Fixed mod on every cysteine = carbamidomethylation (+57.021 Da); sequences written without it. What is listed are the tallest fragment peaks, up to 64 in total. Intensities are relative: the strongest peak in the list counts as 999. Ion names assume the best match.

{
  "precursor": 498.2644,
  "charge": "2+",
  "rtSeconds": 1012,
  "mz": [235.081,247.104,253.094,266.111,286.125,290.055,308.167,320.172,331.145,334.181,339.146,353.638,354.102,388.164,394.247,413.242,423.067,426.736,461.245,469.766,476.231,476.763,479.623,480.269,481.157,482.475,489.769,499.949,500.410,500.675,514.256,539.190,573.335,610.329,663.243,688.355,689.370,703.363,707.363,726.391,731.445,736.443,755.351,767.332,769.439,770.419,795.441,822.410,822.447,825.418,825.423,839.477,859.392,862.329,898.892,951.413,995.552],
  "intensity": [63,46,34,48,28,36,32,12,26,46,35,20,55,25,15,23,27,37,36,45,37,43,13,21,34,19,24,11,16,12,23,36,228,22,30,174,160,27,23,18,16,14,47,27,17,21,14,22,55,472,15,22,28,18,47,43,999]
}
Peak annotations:
573.335 → y5+
688.355 → y6+ +D
825.423 → y7+ +H
308.167 → b3+ +GIH
461.245 → y8-NH3++
476.231 → b5-H2O+
Rank 1: GIHDAVVER
Reliability: probable, 90%
Matched intensity: 15% | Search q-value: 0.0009 | Source protein: NAD-dependent benzaldehyde dehydrogenase II (CCNA_02480, A0A0H3C9W2)

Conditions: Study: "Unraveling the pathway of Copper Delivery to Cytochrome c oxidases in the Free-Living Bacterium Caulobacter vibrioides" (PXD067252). Sampled organism(s): Caulobacter vibrioides NA1000. The sample: strain: NA1000; material: whole cells. Proteins were proteolysed with trypsin. Instrument of acquisition: timsTOF Pro.